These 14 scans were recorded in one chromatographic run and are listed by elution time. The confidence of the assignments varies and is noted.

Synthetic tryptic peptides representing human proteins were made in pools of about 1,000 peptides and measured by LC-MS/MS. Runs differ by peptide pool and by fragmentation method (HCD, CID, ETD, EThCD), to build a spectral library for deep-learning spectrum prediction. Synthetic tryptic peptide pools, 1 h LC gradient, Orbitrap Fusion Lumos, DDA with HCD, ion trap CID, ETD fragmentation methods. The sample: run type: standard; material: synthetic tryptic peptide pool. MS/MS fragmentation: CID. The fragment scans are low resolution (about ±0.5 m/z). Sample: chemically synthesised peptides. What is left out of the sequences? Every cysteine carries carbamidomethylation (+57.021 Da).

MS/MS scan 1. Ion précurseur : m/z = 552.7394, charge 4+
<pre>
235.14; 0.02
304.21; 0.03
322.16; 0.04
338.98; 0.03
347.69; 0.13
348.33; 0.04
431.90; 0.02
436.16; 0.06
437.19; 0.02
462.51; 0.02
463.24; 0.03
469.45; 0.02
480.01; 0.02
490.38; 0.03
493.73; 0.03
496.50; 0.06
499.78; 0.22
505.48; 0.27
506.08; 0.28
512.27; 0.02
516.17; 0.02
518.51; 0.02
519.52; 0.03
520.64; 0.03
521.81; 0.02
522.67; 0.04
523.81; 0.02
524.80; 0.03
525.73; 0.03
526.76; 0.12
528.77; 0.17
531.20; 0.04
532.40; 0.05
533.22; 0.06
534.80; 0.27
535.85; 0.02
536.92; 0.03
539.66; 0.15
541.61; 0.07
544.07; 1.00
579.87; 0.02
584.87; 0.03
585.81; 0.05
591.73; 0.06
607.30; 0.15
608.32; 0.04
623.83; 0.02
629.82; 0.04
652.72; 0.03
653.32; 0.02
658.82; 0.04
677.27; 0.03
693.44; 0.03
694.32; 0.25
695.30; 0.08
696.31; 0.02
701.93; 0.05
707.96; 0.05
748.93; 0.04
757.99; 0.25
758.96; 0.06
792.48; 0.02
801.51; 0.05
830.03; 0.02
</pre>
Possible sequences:
1) PHGVSM[Oxidation]KHYDCGESGNNFR - 99%
Matched intensity: 30%
Measured neutral mass: 2206.928 Da
Peak assignments: b2 at 235.14 | y2 at 322.16 | y6^2 at 347.69 | y3 at 436.16 | y3+i at 437.19 | y13^3 or b14-H2O^3 at 528.77 | b14^3 at 534.80 | y5 at 607.30 | y5+i at 608.32 | y6 at 694.32 | y6+i at 695.30 | b13^2 at 757.99

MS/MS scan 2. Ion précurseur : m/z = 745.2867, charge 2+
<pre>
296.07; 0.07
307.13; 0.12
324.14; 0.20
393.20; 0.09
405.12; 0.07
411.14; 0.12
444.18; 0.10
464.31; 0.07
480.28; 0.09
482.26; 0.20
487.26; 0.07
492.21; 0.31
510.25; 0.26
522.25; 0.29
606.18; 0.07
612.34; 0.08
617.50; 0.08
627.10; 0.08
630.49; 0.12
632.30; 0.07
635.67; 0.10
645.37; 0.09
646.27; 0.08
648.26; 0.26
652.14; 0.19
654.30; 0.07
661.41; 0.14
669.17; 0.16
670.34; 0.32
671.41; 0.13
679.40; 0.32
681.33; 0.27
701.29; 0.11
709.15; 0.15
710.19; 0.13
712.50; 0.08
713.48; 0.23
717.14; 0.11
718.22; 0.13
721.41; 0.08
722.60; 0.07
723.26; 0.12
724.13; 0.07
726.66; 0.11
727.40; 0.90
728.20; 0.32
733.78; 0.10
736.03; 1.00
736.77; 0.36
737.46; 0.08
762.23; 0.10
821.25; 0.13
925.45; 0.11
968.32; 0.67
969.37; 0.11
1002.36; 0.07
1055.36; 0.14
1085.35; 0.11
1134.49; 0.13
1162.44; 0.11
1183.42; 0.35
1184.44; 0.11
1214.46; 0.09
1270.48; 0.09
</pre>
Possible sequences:
1) CDECGKAFSQSSN - 99%
Matched intensity: 38%
Measured neutral mass: 1488.559 Da
Peak assignments: y3 at 307.13 | b3 at 405.12 | b7^2 at 411.14 | y5 at 522.25 | b11^2 at 635.67 | y6 at 669.17 | b12^2 at 679.40 | y7-NH3 at 723.26 | precursor-H2O^2 at 736.03 | b7 at 821.25 | y9 at 925.45 | b8 at 968.32 | b8+i at 969.37 | b9 at 1055.36 | y10 at 1085.35 | b10 at 1183.42 | b10+i at 1184.44 | y11 at 1214.46 | b11 at 1270.48

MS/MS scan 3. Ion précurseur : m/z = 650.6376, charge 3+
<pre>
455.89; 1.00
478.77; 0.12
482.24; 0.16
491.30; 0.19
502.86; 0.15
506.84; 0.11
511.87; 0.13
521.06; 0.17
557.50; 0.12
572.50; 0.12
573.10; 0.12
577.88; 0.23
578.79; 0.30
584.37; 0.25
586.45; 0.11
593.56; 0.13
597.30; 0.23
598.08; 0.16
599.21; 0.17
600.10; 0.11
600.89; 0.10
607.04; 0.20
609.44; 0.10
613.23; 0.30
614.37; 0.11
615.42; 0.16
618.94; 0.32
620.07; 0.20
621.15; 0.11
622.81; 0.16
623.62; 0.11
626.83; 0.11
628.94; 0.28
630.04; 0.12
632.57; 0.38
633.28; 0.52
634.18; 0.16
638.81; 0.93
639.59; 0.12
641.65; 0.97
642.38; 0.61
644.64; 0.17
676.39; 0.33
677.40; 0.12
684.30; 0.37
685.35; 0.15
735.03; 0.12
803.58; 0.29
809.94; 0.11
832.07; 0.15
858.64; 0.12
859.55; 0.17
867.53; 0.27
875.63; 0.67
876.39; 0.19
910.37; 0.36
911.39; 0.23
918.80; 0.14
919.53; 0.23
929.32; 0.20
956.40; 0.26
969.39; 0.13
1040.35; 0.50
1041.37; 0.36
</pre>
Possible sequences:
1) LSSSSHPGSEAPESN[Deamidated]GLHR - 98%
Matched intensity: 33%
Measured neutral mass: 1948.891 Da
Peak assignments: y8^2 at 455.89 | y4 at 482.24 | y9^2 at 491.30 | y5 at 597.30 | b6 or y11^2 at 599.21 | y13^2 at 676.39 | y6 at 684.30 | y6+i at 685.35 | b15^2 at 735.03 | y16^2 at 832.07 | y17^2 at 875.63 | y8 at 910.37 | y8+i at 911.39 | y18^2 at 918.80 | b10 at 969.39 | b11 at 1040.35 | b11+i at 1041.37

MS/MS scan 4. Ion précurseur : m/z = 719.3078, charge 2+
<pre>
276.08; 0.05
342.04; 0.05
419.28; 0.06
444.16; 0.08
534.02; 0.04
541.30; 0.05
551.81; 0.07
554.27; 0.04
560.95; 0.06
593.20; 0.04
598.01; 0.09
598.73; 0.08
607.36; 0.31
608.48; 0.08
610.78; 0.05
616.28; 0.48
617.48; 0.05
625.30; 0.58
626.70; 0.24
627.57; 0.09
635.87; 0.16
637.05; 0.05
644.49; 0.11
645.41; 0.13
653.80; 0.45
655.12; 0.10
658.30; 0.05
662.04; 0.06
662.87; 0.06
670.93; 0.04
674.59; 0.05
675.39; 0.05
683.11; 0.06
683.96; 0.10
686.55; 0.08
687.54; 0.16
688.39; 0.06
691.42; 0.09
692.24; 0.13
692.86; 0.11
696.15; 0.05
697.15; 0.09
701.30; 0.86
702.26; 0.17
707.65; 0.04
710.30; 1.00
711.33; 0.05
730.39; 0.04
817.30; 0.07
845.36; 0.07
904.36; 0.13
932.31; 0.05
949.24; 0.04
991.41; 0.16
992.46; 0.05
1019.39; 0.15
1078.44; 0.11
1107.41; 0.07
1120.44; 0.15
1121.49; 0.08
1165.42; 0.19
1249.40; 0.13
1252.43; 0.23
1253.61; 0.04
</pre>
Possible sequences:
1) NASSSSSSHSSTEGL - 99%
Matched intensity: 51%
Measured neutral mass: 1436.601 Da
Peak assignments: b4-H2O at 342.04 | y6 at 593.20 | b13-H2O^2 at 616.28 | b13^2 at 625.30 | y13^2 at 626.70 | b14^2 at 653.80 | precursor-H2O^2 at 710.30 | y7 at 730.39 | b9 at 845.36 | y9 at 904.36 | b10 at 932.31 | y10 at 991.41 | y10+i at 992.46 | b11 at 1019.39 | y11 at 1078.44 | b12 at 1120.44 | b12+i at 1121.49 | y12 at 1165.42 | b13 at 1249.40 | y13 at 1252.43 | y13+i at 1253.61

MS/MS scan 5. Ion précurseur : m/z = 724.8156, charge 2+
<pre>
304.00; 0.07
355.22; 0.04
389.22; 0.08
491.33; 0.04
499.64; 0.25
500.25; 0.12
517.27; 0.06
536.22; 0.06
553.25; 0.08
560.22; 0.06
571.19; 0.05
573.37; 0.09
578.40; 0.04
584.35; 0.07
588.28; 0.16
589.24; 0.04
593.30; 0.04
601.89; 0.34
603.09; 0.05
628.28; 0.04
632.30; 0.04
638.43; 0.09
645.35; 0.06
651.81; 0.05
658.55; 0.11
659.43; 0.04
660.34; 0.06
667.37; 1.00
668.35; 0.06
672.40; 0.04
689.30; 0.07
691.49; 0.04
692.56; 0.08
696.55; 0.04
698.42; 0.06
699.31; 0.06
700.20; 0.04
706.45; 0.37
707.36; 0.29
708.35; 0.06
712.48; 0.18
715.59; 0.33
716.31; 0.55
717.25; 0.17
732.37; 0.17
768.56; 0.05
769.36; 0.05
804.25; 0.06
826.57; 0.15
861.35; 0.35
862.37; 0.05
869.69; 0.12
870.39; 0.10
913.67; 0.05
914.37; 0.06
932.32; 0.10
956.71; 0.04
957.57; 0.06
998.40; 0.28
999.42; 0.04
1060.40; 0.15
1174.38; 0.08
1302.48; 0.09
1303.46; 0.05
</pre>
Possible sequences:
1) DMGFHESQQNQK - 99%
Matched intensity: 56%
Measured neutral mass: 1447.617 Da
Peak assignments: b3 at 304.00 | y3 at 389.22 | y8^2 at 499.64 | y4 at 517.27 | a5 at 560.22 | b5-NH3 at 571.19 | y9^2 at 573.37 | b5 at 588.28 | b5+i at 589.24 | y10^2 at 601.89 | y5-NH3 at 628.28 | y5 at 645.35 | y11^2 at 667.37 | a6 at 689.30 | precursor-H2O^2 at 715.59 | b6 at 717.25 | y6 at 732.37 | b7 at 804.25 | y7 at 861.35 | y7+i at 862.37 | b8-H2O at 914.37 | b8 at 932.32 | y8 at 998.40 | y8+i at 999.42 | b9 at 1060.40 | b10 at 1174.38 | b11 at 1302.48 | b11+i at 1303.46

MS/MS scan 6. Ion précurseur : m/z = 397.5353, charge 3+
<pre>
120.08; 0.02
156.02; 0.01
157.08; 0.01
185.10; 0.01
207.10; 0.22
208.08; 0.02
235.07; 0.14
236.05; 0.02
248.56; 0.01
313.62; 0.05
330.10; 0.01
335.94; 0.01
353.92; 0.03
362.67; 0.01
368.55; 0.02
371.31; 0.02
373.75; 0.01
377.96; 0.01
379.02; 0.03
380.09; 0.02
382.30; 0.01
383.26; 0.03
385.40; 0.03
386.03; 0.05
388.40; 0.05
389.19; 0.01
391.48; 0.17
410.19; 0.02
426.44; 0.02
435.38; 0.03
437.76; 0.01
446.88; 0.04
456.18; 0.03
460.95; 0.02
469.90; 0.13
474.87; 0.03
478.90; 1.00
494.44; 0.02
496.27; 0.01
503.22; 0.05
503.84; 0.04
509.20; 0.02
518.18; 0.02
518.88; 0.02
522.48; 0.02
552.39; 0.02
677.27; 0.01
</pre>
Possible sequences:
1) SFSQSSALARH - 99%
Matched intensity: 67%
Measured neutral mass: 1189.584 Da
Peak assignments: a2 at 207.10 | b2 at 235.07 | y3 at 383.26 | precursor-H2O^3 at 391.48 | y8^2 at 435.38 | y9-H2O^2 at 469.90 | y9^2 at 478.90 | y10^2 at 552.39

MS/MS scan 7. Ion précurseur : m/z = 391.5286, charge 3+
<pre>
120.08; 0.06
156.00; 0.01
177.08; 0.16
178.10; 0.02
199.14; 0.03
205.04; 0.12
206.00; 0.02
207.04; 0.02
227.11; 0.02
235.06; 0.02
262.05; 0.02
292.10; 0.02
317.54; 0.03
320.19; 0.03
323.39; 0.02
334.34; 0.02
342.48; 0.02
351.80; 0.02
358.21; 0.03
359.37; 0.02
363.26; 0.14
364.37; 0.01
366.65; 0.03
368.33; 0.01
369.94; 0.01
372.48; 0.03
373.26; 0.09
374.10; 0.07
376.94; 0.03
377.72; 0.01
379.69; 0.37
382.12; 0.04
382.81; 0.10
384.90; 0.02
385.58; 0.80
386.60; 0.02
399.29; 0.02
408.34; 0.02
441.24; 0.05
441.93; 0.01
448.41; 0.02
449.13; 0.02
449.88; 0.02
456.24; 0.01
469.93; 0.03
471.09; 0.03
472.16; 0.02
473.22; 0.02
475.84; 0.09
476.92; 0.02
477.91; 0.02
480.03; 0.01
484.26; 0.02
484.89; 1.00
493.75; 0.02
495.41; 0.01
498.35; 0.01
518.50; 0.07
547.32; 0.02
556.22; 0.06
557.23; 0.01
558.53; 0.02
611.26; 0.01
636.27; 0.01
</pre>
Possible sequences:
1) GFSVHSSLTTH - 99%
Matched intensity: 64%
Measured neutral mass: 1171.564 Da
Peak assignments: imm. F at 120.08 | a2 at 177.08 | b2 at 205.04 | b3 at 292.10 | y3 at 358.21 | a4 at 363.26 | b4-H2O at 373.26 | y7-H2O^2 at 382.81 | precursor-H2O^3 at 385.58 | y8^2 at 441.24 | y9-H2O^2 at 475.84 | y9^2 at 484.89

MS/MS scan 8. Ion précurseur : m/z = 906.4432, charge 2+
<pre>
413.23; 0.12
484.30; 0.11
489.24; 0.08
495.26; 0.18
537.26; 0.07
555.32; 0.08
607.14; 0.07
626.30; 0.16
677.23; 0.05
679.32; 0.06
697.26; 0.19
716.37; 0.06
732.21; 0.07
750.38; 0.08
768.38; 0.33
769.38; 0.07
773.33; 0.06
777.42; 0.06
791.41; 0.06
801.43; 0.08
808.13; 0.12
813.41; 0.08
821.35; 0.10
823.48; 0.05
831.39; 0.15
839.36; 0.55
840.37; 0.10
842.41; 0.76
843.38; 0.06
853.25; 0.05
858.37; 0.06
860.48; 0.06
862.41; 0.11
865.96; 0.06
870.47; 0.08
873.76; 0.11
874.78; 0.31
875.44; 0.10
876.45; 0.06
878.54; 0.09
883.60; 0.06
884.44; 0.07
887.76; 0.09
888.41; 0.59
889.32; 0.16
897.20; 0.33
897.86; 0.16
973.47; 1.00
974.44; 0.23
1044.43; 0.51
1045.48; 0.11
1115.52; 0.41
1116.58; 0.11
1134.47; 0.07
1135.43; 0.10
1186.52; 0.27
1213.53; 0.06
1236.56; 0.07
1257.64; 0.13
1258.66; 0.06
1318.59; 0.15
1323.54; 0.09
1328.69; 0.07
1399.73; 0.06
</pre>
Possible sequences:
1) GPEEAAAAAAPCNISVQR - 99%
Matched intensity: 56%
Measured neutral mass: 1810.872 Da
Peak assignments: b4 at 413.23 | b5 at 484.30 | y4 at 489.24 | b6-H2O at 537.26 | b6 at 555.32 | b7 at 626.30 | b8-H2O at 679.32 | b8 at 697.26 | y6 at 716.37 | b9-H2O at 750.38 | b9 at 768.38 | b9+i at 769.38 | b10-H2O at 821.35 | b10 at 839.36 | b10+i at 840.37 | y7-H2O at 858.37 | y7 at 876.45 | precursor-H2O^2 at 897.20 | y8 at 973.47 | y8+i at 974.44 | y9 at 1044.43 | y9+i at 1045.48 | y10 at 1115.52 | y10+i at 1116.58 | y11 at 1186.52 | y12 at 1257.64 | y12+i at 1258.66 | b14 at 1323.54 | y13 at 1328.69 | y14 at 1399.73

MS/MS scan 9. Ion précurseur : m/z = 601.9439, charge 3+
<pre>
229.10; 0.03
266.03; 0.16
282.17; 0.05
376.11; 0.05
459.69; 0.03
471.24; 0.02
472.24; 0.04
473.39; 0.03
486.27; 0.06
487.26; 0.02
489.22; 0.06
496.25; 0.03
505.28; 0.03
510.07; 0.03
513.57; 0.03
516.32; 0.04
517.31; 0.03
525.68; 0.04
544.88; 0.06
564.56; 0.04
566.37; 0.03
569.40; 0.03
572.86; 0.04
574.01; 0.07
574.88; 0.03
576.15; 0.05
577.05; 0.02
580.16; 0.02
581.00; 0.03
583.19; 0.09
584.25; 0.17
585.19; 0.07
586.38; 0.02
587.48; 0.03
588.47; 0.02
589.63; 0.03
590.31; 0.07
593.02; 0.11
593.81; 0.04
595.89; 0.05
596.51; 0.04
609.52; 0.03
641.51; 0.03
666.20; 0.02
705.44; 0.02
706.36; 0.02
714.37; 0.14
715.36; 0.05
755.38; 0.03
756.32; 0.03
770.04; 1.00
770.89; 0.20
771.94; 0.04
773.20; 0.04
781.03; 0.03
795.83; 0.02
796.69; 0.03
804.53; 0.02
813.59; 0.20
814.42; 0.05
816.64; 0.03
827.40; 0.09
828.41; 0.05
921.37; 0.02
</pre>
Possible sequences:
1) GHFDAVQYLLEHGASC - 99%
Matched intensity: 35%
Measured neutral mass: 1802.810 Da
Peak assignments: y2 at 266.03 | y15^3 at 583.19 | b14^2 at 770.04 | b15^2 at 813.59

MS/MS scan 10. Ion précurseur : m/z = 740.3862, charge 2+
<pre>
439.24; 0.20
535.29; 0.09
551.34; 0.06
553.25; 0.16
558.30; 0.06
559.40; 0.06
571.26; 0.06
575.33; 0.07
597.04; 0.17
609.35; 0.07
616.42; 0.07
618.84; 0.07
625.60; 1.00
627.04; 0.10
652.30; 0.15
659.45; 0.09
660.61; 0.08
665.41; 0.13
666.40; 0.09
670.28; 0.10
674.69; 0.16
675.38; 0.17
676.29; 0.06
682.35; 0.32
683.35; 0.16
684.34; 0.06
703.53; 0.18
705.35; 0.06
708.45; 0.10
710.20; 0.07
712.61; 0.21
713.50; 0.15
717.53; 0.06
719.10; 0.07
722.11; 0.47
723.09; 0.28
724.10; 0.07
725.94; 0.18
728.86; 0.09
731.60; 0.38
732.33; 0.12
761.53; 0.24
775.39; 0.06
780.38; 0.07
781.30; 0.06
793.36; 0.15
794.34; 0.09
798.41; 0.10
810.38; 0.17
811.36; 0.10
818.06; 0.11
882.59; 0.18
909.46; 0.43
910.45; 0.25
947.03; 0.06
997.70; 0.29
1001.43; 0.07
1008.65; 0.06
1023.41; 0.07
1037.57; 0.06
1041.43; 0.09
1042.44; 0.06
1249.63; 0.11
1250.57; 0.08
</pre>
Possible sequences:
1) TEGPSVVQGWGHLL - 99%
Matched intensity: 49%
Measured neutral mass: 1478.758 Da
Peak assignments: y4 at 439.24 | b6-H2O at 553.25 | b6 at 571.26 | y11^2 at 597.04 | y12^2 at 625.60 | b7-H2O at 652.30 | b7 at 670.28 | y6 at 682.35 | y6+i at 683.35 | precursor-H2O^2 at 731.60 | b8-H2O at 780.38 | y7-NH3 at 793.36 | y7-NH3+i at 794.34 | b8 at 798.41 | y7 at 810.38 | y7+i at 811.36 | y8 at 909.46 | y8+i at 910.45 | y9 at 1008.65 | b10-H2O at 1023.41 | b10 at 1041.43 | b10+i at 1042.44 | y12 at 1249.63 | y12+i at 1250.57

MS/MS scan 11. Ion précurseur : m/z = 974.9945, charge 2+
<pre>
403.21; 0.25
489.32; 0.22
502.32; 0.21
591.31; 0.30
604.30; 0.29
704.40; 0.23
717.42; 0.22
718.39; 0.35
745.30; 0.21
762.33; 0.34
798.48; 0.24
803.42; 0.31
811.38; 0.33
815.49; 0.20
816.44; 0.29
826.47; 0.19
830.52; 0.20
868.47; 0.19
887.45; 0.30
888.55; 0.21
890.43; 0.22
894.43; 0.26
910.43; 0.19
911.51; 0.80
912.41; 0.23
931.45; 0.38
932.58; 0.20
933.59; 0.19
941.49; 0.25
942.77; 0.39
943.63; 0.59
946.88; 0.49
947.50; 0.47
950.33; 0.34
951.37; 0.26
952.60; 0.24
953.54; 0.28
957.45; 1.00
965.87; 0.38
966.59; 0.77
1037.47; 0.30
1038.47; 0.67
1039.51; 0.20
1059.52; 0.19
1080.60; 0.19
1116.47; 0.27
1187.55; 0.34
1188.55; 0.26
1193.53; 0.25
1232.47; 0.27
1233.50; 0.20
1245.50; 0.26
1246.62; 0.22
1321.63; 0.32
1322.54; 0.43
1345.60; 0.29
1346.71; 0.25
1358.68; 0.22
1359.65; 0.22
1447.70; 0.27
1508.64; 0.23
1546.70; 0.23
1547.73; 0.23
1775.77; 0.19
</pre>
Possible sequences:
1) DVIIWGNISGN[Deamidated]NYVDLR - 60%
2) DVIIWGNISGNN[Deamidated]YVDLR - 35%
Measured neutral mass: 1947.974 Da
Peak assignments for the leading candidate: y3 at 403.21 | y4 at 502.32 | b7 at 798.48 | y14^2 at 811.38 | y7 at 894.43 | b8 at 911.51 | b8+i at 912.41 | precursor-H2O^2 at 965.87 | b10-H2O at 1037.47 | y9 at 1038.47 | y9+i at 1039.51 | y12 at 1322.54 | b13 at 1447.70 | y13 at 1508.64 | b14 at 1546.70 | b14+i at 1547.73

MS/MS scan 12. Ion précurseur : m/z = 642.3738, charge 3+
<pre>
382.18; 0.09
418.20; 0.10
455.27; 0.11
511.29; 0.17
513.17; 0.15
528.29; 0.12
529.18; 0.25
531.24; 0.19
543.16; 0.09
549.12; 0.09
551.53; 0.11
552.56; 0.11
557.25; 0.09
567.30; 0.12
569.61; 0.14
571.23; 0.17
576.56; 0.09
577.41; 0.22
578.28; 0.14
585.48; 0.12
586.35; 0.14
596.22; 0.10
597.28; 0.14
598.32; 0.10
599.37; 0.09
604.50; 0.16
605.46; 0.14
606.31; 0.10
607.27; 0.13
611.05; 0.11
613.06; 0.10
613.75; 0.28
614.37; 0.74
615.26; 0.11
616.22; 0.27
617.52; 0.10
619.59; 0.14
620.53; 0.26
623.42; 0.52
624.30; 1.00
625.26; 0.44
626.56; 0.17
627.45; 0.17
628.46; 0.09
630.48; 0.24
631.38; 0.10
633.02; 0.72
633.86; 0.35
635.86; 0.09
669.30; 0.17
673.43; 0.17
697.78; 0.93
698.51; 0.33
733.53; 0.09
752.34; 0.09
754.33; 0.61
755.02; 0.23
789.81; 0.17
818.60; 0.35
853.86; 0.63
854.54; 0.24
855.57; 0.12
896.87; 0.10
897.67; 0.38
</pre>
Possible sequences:
1) MSAGALGALQ[Deamidated]LPGVLTRLR - 80%
Measured neutral mass: 1924.100 Da
Peak assignments: b5 at 418.20 | y9^2 or b6-H2O at 513.17 | b6 at 531.24 | y10^2 at 577.41 | y13^2 at 697.78 | y14^2 at 754.33 | y16^2 at 818.60 | y17^2 at 853.86 | y18^2 at 897.67

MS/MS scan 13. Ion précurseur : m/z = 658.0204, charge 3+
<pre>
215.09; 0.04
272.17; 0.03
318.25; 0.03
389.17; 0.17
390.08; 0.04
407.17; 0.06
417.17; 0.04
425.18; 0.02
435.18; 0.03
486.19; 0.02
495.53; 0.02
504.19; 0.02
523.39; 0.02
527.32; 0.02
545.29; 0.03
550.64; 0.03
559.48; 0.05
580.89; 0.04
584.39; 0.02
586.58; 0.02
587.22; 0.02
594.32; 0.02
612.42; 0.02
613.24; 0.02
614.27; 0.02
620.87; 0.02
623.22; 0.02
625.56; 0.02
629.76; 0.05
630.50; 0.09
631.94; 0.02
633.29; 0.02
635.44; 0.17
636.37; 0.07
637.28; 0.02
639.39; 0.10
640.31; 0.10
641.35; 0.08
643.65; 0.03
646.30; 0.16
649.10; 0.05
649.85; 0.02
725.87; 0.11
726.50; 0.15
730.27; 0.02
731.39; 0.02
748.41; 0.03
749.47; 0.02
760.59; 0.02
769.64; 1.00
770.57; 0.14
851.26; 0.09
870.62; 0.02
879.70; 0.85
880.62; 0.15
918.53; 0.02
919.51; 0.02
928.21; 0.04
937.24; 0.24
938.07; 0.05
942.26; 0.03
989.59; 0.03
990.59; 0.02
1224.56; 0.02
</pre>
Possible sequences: no peptide assigned
Measured neutral mass: 1971.039 Da

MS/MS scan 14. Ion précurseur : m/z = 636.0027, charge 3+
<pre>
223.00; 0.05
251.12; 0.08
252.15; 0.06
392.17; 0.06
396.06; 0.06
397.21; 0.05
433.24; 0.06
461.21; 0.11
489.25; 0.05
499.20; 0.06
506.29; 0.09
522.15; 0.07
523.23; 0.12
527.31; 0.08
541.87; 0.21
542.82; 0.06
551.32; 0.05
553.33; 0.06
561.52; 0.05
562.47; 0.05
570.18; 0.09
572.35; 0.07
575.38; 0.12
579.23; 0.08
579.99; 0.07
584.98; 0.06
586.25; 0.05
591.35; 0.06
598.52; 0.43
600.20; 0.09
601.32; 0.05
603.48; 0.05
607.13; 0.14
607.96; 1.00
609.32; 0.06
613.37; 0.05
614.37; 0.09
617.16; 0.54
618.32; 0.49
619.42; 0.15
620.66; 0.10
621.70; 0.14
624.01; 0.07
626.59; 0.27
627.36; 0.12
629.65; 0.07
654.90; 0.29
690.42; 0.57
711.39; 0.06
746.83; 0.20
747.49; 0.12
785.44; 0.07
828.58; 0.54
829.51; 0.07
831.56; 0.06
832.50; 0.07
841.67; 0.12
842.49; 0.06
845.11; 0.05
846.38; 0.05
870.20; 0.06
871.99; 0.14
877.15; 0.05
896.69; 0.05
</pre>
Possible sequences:
1) YSYIALIAM[Oxidation]AIAHAPER - 99%
Matched intensity: 33%
Measured neutral mass: 1904.986 Da
Peak assignments: b2 at 251.12 | y9^2 at 506.29 | b4 at 527.31 | y10^2 at 541.87 | y5-H2O at 591.35 | y11^2 at 598.52 | y5 at 609.32 | y12^2 at 654.90 | y13^2 at 690.42 | b6 at 711.39 | y14^2 at 746.83 | y15^2 at 828.58 | y16^2 at 871.99